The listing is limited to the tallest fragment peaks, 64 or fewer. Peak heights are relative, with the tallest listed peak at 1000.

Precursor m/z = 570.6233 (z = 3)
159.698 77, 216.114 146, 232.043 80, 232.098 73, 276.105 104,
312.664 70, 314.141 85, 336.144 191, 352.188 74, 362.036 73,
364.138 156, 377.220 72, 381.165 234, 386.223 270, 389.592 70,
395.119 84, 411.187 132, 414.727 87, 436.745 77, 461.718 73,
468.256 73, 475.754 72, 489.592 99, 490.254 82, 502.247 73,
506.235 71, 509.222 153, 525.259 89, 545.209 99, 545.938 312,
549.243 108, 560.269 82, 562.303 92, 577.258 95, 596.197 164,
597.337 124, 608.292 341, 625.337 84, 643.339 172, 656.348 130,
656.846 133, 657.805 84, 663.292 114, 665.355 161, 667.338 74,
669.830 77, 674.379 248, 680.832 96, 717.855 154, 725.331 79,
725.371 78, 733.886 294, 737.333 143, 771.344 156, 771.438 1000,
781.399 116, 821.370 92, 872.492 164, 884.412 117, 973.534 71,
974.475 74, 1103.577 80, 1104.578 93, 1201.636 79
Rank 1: [+57.0215]-WHQVETTPLREEK (85%)
Calculated mass: 1708.8533 Da; Precursor mass error: -3.0 ppm; Share of listed intensity explained: 50%; Bonds covered: 9 of 12; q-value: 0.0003; Species: Homo sapiens; Neutral mass: 1708.848 Da; Residues the ladder does not order: L9-E11, E12-K13
What each peak is:
| m/z | ion |
|---|---|
| 771.438 | y6 |
| 608.292 | b4 |
| 733.886 | y12(2+) |
| 386.223 | y6(2+) |
| 674.379 | y5 |
| 381.165 | b2 |
| 872.492 | y7 |
| 665.355 | y11(2+) |
| 717.855 | b11(2+) |
| 509.222 | b3 |
| 216.114 | a1 |
| 737.333 | b5 |
| 656.846 | y11-NH3(2+) |
| 411.187 | b6-NH3(2+) |
| 656.348 | y11-H2O(2+) |
| 489.592 | y12(3+) |
| 821.370 | b6-NH3 |
| 1201.636 | y10 |
| 725.371 | y12-NH3(2+) |
| 436.745 | y7(2+) |
| 377.220 | y6-H2O(2+) |
| 973.534 | y8 |

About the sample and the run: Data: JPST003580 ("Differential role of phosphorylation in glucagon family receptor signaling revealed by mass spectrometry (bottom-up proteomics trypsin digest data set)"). The sample is from Homo sapiens. Proteins were proteolysed with trypsin.